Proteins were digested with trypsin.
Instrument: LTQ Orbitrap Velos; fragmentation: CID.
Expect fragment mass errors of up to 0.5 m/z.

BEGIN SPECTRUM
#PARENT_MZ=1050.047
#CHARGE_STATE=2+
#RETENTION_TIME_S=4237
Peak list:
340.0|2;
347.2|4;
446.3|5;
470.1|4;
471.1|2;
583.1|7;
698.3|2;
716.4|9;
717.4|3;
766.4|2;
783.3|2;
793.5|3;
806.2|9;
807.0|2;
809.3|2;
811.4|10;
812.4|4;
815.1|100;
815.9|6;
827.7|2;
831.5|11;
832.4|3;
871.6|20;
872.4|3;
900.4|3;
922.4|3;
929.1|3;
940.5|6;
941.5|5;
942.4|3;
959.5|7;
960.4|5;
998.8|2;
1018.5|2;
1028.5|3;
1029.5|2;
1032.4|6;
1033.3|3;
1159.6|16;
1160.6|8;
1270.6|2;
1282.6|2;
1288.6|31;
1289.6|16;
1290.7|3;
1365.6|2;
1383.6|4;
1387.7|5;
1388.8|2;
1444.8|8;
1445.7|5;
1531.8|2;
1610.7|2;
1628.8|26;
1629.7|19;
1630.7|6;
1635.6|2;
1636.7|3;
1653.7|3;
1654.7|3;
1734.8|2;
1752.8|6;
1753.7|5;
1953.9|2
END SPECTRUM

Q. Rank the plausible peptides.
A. EIDLPSGVEISQDGNVVTVK
Probability correct: 99%
Not ruled out: -

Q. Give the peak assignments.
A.
347.2  y3
446.3  y4
716.4  y7
831.5  y8
959.5  y9
1159.6  y11
1288.6  y12
1387.7  y13
1444.8  y14
1531.8  y15
766.4  y15^2
1628.8  y16
815.1  y16^2
871.6  y17^2
929.1  y18^2
811.4  b8
940.5  b9
1383.6  b13
1653.7  b16
1752.8  b17
1028.5  y10-18
1270.6  y12-18
806.2  y16-18^2
340.0  b3-18
793.5  b8-18
922.4  b9-18
1365.6  b13-18
1636.7  b16-17
1734.8  b17-18
783.3  a8
717.4  y7 13C
812.4  b8 13C
832.4  y8 13C
960.4  y9 13C
1160.6  y11 13C
1289.6  y12 13C
1388.8  y13 13C
1445.7  y14 13C
1629.7  y16 13C
1654.7  b16 13C
1753.7  b17 13C